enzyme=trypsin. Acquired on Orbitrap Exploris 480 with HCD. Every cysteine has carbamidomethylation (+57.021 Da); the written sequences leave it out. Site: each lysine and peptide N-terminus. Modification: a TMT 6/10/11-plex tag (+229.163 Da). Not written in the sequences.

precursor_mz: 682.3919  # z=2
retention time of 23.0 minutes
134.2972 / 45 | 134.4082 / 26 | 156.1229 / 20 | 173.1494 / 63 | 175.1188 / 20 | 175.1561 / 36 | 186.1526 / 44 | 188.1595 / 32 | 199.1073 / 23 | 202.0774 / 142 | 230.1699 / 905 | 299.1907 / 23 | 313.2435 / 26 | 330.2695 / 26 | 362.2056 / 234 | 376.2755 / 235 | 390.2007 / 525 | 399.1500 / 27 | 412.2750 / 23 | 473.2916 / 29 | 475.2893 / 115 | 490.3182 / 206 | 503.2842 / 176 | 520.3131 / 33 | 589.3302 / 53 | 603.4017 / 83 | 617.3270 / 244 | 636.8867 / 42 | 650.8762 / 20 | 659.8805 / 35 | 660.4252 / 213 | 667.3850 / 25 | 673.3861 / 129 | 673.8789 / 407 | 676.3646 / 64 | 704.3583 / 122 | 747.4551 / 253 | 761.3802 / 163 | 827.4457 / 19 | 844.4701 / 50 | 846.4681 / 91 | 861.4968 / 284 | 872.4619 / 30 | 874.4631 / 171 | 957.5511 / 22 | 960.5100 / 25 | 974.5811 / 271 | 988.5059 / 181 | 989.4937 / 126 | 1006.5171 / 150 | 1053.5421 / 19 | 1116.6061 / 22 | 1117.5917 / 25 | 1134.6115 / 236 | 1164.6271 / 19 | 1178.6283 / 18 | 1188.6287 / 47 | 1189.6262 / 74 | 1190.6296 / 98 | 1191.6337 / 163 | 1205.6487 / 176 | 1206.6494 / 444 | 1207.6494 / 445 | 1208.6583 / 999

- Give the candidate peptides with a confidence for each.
  CLNSGLNK
P(correct): 99%

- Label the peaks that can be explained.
  y1 at 376.28, y2 at 490.32, y3 at 603.40, y4 at 660.43, y5 at 747.46, y6 at 861.50, y7 at 974.58, b1 at 390.20, b2 at 503.28, b3 at 617.33, b4 at 704.36, b5 at 761.38, b6 at 874.46, b7 at 988.51, y2-NH3 at 473.29, y6-NH3 at 844.47, y7-NH3 at 957.55, a1 at 362.21, a2 at 475.29, a3 at 589.33, a4 at 676.36, a6 at 846.47, a7 at 960.51, prec-H2O 2+ at 673.39, prec-NH3 2+ at 673.88, intact tag at 230.17

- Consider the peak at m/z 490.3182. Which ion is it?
  The signal at m/z 490.3182 is annotated y2: the last 2 residues (NK), charge 1+.

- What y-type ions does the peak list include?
  y1, y2, y3, y4, y5, y6 and y7.

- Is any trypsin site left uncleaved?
  None were missed.